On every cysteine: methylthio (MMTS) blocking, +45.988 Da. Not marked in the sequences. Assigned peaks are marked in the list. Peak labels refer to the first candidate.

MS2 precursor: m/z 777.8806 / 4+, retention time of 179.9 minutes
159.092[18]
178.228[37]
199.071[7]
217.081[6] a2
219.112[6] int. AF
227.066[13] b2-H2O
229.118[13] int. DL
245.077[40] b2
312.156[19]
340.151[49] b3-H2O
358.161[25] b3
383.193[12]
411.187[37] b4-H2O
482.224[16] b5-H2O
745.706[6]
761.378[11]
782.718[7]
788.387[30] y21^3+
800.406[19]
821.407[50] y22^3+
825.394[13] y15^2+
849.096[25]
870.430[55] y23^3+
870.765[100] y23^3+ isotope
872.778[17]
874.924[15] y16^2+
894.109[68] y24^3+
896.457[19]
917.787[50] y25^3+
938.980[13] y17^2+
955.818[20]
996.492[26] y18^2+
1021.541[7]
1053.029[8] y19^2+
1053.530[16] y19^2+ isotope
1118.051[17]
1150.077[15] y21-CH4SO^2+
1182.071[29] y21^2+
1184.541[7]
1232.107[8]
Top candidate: EDLAAFVEELDKVEAQEREDILAGM[Oxidation]SGK 0.90
Molecular formula: C132H214N34O50S
Precursor error: -1.2 ppm
Explained intensity: 73%
Bonds covered: 11 of 27
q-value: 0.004
From protein: DNA topoisomerase 2-beta (Top2b, Q64511)
Protein positions: 1175-1202
Organism: Mus musculus
Measured neutral mass: 3107.493 Da
Order not shown by the fragments: E1-D2, E14-K28

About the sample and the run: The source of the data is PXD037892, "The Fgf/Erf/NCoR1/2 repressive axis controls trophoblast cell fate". The sample is from Mus musculus. Conditions of this sample: strain: TSGFP trophoblast stem cell line; material: trophoblast stem cells; genotype: Tbl1x-3xFlag overexpression; treatment: PD0325901; dose: 3 µM; extract: anti-FLAG co-immunoprecipitation of nuclear extract, on-bead digest; method: Orbitrap Fusion Lumos. The digesting enzyme was trypsin. Fragmented by HCD.